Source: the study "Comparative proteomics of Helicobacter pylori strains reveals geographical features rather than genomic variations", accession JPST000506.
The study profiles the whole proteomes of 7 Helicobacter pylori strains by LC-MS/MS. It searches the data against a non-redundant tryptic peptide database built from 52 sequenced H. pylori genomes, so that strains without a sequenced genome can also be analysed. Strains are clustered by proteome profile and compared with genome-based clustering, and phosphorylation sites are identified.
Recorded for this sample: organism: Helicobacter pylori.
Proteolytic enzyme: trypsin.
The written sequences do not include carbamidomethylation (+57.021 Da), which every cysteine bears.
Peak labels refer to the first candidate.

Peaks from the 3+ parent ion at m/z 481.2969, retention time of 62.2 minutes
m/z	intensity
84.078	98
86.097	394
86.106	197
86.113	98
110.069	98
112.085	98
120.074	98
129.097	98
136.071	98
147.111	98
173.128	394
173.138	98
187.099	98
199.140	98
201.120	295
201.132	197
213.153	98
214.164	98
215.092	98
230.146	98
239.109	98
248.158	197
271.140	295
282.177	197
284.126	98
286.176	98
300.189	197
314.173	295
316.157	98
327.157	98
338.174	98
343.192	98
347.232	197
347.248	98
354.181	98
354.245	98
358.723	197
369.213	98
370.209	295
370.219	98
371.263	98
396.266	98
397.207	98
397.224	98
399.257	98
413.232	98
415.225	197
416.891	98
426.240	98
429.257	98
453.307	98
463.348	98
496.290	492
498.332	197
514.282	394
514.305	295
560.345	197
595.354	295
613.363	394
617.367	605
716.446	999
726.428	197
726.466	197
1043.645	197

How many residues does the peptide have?
Peptide length = 14 residues.

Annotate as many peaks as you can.
147.111 y1 | 248.158 y2 | 347.232 y3 | 560.345 y5 | 617.367 y6 | 358.723 y7^2+ | 201.120 b2 | 300.189 b3 | 399.257 b4 | 514.282 b5 | 613.363 b6 | 726.428 b7 | 230.146 y2-H2O | 282.177 b3-H2O | 595.354 b6-H2O | 173.128 a2 | 371.263 a4 | 271.140 internal-VGN | 370.209 internal-VGNV | 86.097 imm L/I

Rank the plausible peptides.
SLVVDVIVGNVVTK
Probability correct: 0.99

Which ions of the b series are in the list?
b2, b3, b4, b5, b6 and b7.

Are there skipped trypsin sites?
No missed cleavages.